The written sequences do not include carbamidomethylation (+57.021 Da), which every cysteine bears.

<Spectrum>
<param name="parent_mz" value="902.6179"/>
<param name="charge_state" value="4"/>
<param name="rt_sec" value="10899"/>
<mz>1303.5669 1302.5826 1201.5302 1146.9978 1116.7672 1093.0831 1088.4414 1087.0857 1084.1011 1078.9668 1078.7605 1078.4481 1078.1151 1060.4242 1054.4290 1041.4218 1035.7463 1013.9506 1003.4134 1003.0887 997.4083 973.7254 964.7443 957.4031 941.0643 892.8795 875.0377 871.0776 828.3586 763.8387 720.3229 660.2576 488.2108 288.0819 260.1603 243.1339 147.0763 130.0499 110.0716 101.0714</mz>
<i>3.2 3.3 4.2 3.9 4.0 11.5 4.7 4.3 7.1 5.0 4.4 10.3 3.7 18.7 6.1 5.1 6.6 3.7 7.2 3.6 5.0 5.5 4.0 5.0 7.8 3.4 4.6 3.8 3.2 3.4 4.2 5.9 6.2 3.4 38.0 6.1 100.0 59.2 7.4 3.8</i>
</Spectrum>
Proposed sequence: TRDDGDEEGLLTHSEEELEHS(+79.97)QDTDADDGALQ, probability 0.60; or TRDDGDEEGLLTHSEEELEHSQDT(+79.97)DADDGALQ, probability 0.40
Localization is not certain.
Species: Homo sapiens | Neutral mass: 3606.442 Da
Assignments, assuming the first: 101.0714 [immonium Q], 110.0716 [immonium H], 130.0499 [y1-NH3+], 147.0763 [y1+], 243.1339 [y2-NH3+], 260.1603 [y2+], 288.0819 [int. DDG], 488.2108 [b4+], 660.2576 [b6+], 720.3229 [b13++], 763.8387 [b14++], 828.3586 [b15++], 892.8795 [b16++], 957.4031 [b17++], 973.7254 [b25+++], 997.4083 [b26+++], 1013.9506 [b18++], 1035.7463 [b27+++], 1088.4414 [b10+], 1093.0831 [b29+++], 1116.7672 [b30+++], 1146.9978 [b20++], 1201.5302 [b11+], 1302.5826 [b12+]

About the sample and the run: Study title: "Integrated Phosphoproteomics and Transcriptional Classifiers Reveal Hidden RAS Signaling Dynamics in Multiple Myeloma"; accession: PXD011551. The sample was obtained from Homo sapiens. Sample conditions: health: multiple myeloma; strain: MM.1S; extract: phosphopeptide enrichment (Fe3+-IMAC). Digest: trypsin. How were the spectra acquired? On Q Exactive Plus, using HCD.